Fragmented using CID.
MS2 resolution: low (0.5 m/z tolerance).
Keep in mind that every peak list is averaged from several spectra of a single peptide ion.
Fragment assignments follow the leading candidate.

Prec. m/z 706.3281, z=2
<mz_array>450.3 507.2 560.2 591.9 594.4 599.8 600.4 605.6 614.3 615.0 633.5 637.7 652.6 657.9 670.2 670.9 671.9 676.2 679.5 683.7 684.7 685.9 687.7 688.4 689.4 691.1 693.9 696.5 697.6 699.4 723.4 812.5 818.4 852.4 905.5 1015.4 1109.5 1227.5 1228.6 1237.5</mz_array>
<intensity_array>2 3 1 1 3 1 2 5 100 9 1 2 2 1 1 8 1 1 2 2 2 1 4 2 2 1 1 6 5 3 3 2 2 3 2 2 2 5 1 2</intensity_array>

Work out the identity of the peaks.
507.2 (y4); 594.4 (y5 +S); 723.4 (y6 +E); 852.4 (y7 +E); 1227.5 (y10 +PDY); 614.3 (y10 2+); 670.9 (y11 2+ +L); 1237.5 (b11); 1228.6 (y10 isotope)

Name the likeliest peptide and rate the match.
1. ALPDYEESGFQR, 99%